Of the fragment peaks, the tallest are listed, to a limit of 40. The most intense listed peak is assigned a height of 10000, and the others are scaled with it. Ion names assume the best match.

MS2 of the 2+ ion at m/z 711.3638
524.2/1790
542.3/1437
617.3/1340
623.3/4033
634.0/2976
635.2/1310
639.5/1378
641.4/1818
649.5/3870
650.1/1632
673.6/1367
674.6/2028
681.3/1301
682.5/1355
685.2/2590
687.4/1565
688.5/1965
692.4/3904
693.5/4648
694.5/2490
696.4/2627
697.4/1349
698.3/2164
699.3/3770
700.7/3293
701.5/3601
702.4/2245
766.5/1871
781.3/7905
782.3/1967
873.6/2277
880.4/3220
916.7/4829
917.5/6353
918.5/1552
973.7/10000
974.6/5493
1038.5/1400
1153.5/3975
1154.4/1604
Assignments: 781.3 -> y7 | 623.3 -> b6-H2O | 1153.5 -> y11 | 880.4 -> y8 | 634.0 -> y12^2+ or y6 | 782.3 -> y7 13C | 641.4 -> b6 | 524.2 -> b5-H2O | 1154.4 -> y11 13C | 542.3 -> b5 | 1038.5 -> y10 | 617.3 -> y6-NH3
Top candidate: [Acetyl]-LIDGTVFDSSVAR
Confidence: 35%
Measured neutral mass: 1420.713 Da

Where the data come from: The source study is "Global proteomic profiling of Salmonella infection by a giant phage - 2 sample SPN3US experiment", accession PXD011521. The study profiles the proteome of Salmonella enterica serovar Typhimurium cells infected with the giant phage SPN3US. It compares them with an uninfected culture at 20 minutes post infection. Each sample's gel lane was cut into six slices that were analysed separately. Cleavage enzyme: trypsin. The mass spectrometer used for acquisition was LTQ Orbitrap Velos. MS2 resolution: low (0.5 m/z tolerance).